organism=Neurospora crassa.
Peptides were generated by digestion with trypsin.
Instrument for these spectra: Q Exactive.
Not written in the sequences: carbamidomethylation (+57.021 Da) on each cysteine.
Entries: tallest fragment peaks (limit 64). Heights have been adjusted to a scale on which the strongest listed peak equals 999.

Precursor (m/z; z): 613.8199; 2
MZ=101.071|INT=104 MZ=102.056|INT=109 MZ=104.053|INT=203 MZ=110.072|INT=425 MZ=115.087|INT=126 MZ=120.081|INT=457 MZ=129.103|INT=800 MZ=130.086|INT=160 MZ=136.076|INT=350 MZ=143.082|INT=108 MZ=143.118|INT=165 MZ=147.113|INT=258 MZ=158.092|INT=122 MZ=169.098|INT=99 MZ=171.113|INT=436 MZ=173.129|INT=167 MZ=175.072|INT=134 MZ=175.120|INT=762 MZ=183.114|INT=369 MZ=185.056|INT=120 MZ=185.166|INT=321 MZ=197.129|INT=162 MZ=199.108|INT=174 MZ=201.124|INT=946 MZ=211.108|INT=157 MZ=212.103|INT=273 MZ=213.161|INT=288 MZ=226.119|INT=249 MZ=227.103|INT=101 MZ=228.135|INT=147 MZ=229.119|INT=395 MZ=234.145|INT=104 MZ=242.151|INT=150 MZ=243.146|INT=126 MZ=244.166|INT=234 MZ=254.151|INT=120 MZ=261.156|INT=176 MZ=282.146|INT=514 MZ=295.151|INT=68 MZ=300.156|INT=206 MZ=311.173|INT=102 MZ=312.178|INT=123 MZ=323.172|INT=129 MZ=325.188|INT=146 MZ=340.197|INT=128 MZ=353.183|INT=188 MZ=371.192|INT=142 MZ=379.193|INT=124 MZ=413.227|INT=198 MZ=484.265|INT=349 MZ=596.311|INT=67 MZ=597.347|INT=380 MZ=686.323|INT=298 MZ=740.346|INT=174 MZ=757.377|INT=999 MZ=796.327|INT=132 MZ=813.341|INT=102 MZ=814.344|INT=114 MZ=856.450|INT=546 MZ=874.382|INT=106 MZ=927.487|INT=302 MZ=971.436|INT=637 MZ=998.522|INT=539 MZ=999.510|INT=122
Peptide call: EVAAVCLATHR, probability 0.99
Precursor error: +1.2 ppm; Share of listed intensity explained: 53%; Bond coverage: 9 of 10; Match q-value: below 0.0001; Protein's organism: Neurospora crassa; Neutral mass: 1225.625 Da; Order taken from the database: E1-V2
Fragment assignments: 175.120 is y1, 312.178 is y2, 413.227 is y3, 484.265 is y4, 597.347 is y5, 757.377 is y6, 379.193 is y6(2+), 856.450 is y7, 927.487 is y8, 998.522 is y9, 229.119 is b2, 300.156 is b3, 371.192 is b4, 158.092 is y1-17, 295.151 is y2-17, 740.346 is y6-17, 211.108 is b2-18, 282.146 is b3-18, 353.183 is b4-18, 102.056 is a1, 201.124 is a2, 115.087 is int(AA-28), 143.082 is int(AA), 143.118 is int(VA-28), 171.113 is int(VA), 242.151 is int(VAA), 110.072 is immonium H